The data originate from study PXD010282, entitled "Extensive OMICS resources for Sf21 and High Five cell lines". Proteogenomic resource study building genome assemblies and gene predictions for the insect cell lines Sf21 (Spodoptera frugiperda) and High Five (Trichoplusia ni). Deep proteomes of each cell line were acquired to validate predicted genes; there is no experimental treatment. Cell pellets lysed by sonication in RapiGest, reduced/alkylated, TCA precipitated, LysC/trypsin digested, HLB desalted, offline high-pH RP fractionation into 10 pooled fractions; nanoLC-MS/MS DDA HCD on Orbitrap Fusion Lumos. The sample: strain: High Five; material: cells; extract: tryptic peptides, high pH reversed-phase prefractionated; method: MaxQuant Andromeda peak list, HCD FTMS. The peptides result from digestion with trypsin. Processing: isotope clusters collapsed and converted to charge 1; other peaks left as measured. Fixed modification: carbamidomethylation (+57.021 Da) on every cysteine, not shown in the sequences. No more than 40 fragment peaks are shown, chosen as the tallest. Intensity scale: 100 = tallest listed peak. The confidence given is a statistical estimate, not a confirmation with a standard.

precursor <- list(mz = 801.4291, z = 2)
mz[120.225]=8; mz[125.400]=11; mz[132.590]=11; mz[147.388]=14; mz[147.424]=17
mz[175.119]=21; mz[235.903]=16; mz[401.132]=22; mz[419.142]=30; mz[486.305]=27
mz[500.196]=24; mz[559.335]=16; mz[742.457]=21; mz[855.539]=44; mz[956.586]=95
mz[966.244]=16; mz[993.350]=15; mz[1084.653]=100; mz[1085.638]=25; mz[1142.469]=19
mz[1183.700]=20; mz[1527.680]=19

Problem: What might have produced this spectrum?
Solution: DSDTVQTLQKPTIR
ID confidence: almost certain, 99%

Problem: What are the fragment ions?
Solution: 175.119 [y1], 401.132 [b4-H2O], 419.142 [b4], 486.305 [y4], 500.196 [b5-H2O], 742.457 [y6], 855.539 [y7], 956.586 [y8], 1084.653 [y9], 1183.700 [y10]

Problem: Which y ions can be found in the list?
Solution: y1, y4, y6, y7, y8, y9 and y10.